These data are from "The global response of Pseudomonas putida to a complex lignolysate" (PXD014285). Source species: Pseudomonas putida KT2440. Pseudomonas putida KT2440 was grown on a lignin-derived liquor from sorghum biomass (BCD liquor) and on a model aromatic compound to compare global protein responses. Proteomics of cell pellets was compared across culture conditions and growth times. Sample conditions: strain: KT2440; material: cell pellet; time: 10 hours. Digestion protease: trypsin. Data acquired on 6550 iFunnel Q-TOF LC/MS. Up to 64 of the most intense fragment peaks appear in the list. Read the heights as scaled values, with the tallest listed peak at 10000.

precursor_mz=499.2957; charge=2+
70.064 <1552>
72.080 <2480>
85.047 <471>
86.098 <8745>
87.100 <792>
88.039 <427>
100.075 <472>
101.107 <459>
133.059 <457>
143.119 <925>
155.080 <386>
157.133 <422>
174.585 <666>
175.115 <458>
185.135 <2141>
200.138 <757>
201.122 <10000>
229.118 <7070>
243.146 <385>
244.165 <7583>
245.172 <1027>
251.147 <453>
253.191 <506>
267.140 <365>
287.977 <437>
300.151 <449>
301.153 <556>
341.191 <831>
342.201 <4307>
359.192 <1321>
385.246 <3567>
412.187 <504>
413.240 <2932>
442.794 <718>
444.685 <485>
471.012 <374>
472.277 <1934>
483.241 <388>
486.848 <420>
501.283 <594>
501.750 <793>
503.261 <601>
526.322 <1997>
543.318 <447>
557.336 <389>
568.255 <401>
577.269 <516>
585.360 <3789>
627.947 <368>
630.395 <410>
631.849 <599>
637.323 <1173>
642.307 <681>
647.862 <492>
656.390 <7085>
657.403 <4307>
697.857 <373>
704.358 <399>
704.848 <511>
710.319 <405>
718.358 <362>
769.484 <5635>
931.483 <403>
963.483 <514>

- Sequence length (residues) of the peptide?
  Peptide length = 9 residues.

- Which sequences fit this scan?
  DIIAILDPK, 99%

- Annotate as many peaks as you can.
  70.064 Imm-P | 86.098 Imm-L/I | 88.039 a1 | 101.107 Imm-K | 201.122 a2 | 229.118 b2 | 244.165 y2 | 342.201 b3 | 359.192 y3 | 385.246 y7++ | 413.240 b4 | 472.277 y4 | 526.322 b5 | 585.360 y5 | 769.484 y7